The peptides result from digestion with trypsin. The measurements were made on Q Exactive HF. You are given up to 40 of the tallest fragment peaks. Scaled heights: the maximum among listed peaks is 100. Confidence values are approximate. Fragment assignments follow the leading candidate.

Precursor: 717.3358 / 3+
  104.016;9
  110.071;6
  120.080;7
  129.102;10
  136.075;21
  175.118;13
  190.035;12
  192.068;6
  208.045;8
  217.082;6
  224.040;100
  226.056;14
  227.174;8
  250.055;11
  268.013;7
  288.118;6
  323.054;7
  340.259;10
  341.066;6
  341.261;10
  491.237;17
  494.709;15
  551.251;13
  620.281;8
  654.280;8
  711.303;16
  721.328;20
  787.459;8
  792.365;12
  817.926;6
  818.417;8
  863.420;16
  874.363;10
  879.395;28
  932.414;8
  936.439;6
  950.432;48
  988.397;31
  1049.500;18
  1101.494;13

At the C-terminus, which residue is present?
The residue is arginine (R).

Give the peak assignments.
110.071: Imm-H
136.075: Imm-Y
175.118: y1
217.082: internal TD
288.118: internal TDA
491.237: y4
494.709: b10^2+
551.251: b11^2+
620.281: y5
654.280: b7
711.303: b8
721.328: y6
792.365: y7
874.363: b9
879.395: y8
932.414: y9-18
950.432: y9
988.397: b10
1049.500: y10
1101.494: b11

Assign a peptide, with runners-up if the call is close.
TGHTDAAGYNLVASATEGQMR
Confidence: secure, 99%
Not ruled out: n/a

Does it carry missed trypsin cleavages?
There are none.

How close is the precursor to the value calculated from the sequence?
The mass error is -0.1 ppm, as the calculated m/z is 717.3359.